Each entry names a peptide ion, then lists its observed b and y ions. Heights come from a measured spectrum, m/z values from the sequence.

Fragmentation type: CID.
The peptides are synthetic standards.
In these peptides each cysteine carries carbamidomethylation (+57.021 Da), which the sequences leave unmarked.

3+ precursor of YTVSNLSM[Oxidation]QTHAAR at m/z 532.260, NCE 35
665.830 / 100 "y12++"
616.296 / 52 "y11++"
459.217 / 18 "y8++"
716.354 / 14 "y13++"
572.780 / 13 "y10++"
265.118 / 10 "b2"
515.759 / 8 "y9++"
415.701 / 2 "y7++"
678.346 / 2 "b6"
451.219 / 1 "b4"
278.154 / 1 "y5++"
454.252 / 1 "y4"
565.262 / 1 "b5"
317.193 / 1 "y3"
175.119 / 1 "y1"
917.426 / 1 "y8"
364.187 / 1 "b3"
555.300 / 1 "y5"
683.358 / 1 "y6"
246.156 / 1 "y2"
227.630 / 1 "y4++"
342.183 / 1 "y6++"
830.394 / 1 "y7"
675.311 / 1 "b12++"
159.100 / 1 "y3++"
765.378 / 1 "b7"
639.793 / 1 "b11++"
710.830 / 1 "b13++"
1030.510 / 1 "y9"
912.413 / 1 "b8"
1040.472 / 1 "b9"
1144.553 / 1 "y10"
1141.519 / 1 "b10"

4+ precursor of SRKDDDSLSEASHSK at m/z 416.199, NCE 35
529.273 / 100 "y5"
373.177 / 91 "y7++"
244.135 / 84 "b4++"
244.140 / 84 "b2"
567.257 / 72 "b10++"
458.236 / 63 "y4"
530.749 / 63 "y10++"
588.262 / 58 "y11++"
459.220 / 48 "b8++"
301.648 / 44 "b5++"
359.162 / 43 "b6++"
402.186 / 40 "b11+++"
372.235 / 40 "b3"
402.678 / 39 "b7++"
265.140 / 31 "y5++"
473.235 / 28 "y9++"
473.551 / 28 "y13+++"
371.204 / 25 "y3"
658.315 / 24 "y6"
505.894 / 23 "b14+++"
602.776 / 19 "b11++"
487.262 / 19 "b4"
234.145 / 18 "y2"
229.622 / 17 "y4++"
745.348 / 17 "y7"
201.435 / 15 "b5+++"
147.113 / 13 "y1"
186.106 / 13 "y3++"
354.168 / 12 "y10+++"
329.661 / 9 "y6++"
268.788 / 7 "b7+++"
430.853 / 6 "y12+++"
431.197 / 6 "b12+++"
429.719 / 6 "y8++"
525.585 / 5 "y14+++"
286.815 / 5 "y8+++"
714.821 / 5 "b13++"
717.316 / 4 "b6"
646.292 / 4 "b12++"
645.776 / 3 "y12++"
709.823 / 3 "y13++"
249.121 / 3 "y7+++"
220.110 / 2 "y6+++"
177.096 / 2 "y5+++"
945.464 / 2 "y9"
306.482 / 1 "b8+++"
858.432 / 1 "y8"
787.874 / 1 "y14++"
124.406 / 1 "y3+++"

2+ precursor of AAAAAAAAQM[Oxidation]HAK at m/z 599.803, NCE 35
772.377 / 100 "y7"
843.414 / 93 "y8"
701.340 / 89 "y6"
844.398 / 48 "b10"
498.267 / 45 "b7"
914.451 / 43 "y9"
356.193 / 36 "b5"
427.230 / 33 "b6"
630.303 / 32 "y5"
569.304 / 30 "b8"
285.156 / 29 "b4"
493.248 / 28 "y10++"
1052.494 / 25 "b12"
502.244 / 18 "y4"
386.692 / 17 "y7++"
214.119 / 15 "b3"
355.209 / 12 "y3"
218.150 / 11 "y2"
697.363 / 9 "b9"
564.285 / 9 "y12++"
981.457 / 8 "b11"
985.488 / 4 "y10"
526.751 / 1 "b12++"